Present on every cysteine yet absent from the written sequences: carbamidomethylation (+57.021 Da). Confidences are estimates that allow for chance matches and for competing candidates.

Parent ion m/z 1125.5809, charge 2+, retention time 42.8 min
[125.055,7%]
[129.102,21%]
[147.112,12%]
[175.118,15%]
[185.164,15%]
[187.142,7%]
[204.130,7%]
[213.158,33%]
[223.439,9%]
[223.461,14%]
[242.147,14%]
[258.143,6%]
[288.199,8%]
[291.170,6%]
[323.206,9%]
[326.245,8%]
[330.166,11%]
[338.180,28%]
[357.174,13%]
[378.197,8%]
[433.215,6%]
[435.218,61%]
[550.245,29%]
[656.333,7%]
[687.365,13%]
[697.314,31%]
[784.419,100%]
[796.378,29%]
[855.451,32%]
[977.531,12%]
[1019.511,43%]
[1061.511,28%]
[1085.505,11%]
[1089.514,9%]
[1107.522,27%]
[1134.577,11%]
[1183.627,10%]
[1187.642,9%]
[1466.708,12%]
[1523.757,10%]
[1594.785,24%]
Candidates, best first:
1. VILQDSAGPADSLQAPPKGEEK: very likely
Precursor mass error: -3.0 ppm
Bonds covered: 9 of 21
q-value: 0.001
From protein: Telomere-associated protein RIF1 (Rif1, Q6PR54)
Annotated peaks:
[125.055,7%] n/a
[129.102,21%] y1-H2O
[147.112,12%] y1
[175.118,15%] n/a
[185.164,15%] a2
[187.142,7%] n/a
[204.130,7%] n/a
[213.158,33%] b2
[223.439,9%] n/a
[223.461,14%] n/a
[242.147,14%] n/a
[258.143,6%] y2-H2O
[288.199,8%] n/a
[291.170,6%] n/a
[323.206,9%] int PPK
[326.245,8%] b3
[330.166,11%] n/a
[338.180,28%] n/a
[357.174,13%] int LQD
[378.197,8%] n/a
[433.215,6%] n/a
[435.218,61%] n/a
[550.245,29%] n/a
[656.333,7%] n/a
[687.365,13%] y6
[697.314,31%] n/a
[784.419,100%] b8
[796.378,29%] n/a
[855.451,32%] y8
[977.531,12%] n/a
[1019.511,43%] y20 2+
[1061.511,28%] n/a
[1085.505,11%] n/a
[1089.514,9%] n/a
[1107.522,27%] n/a
[1134.577,11%] n/a
[1183.627,10%] y11
[1187.642,9%] n/a
[1466.708,12%] n/a
[1523.757,10%] y15
[1594.785,24%] y16

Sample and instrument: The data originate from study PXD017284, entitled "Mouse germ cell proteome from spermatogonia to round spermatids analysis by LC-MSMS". Taxon: Mus musculus. Sample details: material: male germ cells; fraction: fraction 1. Enzymatic digestion was performed using trypsin. The instrument in this experiment was Q Exactive HF; ions were fragmented by HCD.